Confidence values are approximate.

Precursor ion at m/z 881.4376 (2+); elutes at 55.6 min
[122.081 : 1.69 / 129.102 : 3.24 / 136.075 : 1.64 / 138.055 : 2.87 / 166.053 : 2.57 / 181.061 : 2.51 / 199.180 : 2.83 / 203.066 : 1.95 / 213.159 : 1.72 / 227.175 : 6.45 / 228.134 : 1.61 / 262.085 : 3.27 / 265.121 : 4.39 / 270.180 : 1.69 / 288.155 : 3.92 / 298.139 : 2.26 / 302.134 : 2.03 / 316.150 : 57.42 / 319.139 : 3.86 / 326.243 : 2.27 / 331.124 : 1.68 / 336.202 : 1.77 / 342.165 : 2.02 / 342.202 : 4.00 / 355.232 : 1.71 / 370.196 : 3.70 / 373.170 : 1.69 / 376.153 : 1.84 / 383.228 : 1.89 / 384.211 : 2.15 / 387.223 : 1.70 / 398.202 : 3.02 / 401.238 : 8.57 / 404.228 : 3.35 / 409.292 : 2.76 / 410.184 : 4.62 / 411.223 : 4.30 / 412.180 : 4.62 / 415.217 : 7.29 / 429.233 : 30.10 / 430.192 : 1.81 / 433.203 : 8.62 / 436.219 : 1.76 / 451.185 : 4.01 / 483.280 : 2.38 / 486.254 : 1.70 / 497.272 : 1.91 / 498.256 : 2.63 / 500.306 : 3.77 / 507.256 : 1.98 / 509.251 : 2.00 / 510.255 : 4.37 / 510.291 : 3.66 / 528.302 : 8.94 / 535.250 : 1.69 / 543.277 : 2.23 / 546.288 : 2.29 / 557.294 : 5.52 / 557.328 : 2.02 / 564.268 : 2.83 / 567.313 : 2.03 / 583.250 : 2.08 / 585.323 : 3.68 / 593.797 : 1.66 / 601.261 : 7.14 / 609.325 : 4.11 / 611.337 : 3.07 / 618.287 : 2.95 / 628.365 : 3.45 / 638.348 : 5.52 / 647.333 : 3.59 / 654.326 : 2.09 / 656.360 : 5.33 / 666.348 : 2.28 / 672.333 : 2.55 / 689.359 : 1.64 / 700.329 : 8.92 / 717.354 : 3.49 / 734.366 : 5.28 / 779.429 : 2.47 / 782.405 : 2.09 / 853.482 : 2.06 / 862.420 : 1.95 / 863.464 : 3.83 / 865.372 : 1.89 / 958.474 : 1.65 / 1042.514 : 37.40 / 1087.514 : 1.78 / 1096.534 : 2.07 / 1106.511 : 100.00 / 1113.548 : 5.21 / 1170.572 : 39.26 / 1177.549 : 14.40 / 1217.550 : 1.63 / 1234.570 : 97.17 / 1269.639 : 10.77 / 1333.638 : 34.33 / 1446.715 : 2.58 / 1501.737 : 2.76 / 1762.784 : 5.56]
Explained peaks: 199.180 (internal LL-CO), 203.066 (b2+), 213.159 (internal LV), 227.175 (internal LL), 228.134 (internal VGA), 270.180 (internal LVG), 288.155 (a3+), 298.139 (b3-H2O+), 316.150 (b3+), 326.243 (internal LLV), 342.202 (internal DLL), 401.238 (a4+), 411.223 (b4-H2O+), 429.233 (b4+), 433.203 (y3+), 500.306 (a5+), 510.291 (b5-H2O+), 528.302 (b5+), 546.288 (y4+), 557.328 (a6+), 567.313 (b6-H2O+), 585.323 (b6+), 628.365 (a7+), 638.348 (b7-H2O+), 647.333 (y5+), 656.360 (b7+), 734.366 (y6+), 862.420 (y7+), 1042.514 (y9-CH4SO+), 1106.511 (y9+), 1113.548 (y10-CH4SO+), 1170.572 (y11-CH4SO+), 1177.549 (y10+), 1217.550 (y11-NH3+), 1234.570 (y11+), 1269.639 (y12-CH4SO+), 1333.638 (y12+), 1446.715 (y13+)
Top candidate: SDLLVGAPM[Oxidation]QSTIREE
Certainty: 99%
Modifications: oxidation on M9; Calculated monoisotopic mass: 1760.8615 Da; Share of listed intensity explained: 75%; Species: Homo sapiens; Precursor neutral mass: 1760.861 Da

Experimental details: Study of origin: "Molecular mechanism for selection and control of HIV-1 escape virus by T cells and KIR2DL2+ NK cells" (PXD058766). Species in the dataset: Homo sapiens and Human immunodeficiency virus 1. Conditions of this sample: strain: CD4.221-C*12:02; material: B lymphoblastoid cells; treatment: HIV-1 NL4-3 infection; genotype: virus wild type; time: 3 days post infection; extract: HLA class I peptides (W6/32 immunoprecipitation); fraction: odd fraction pool. Which protease was used? None; the peptides were measured undigested. Mass spectrometer used: Q Exactive HF.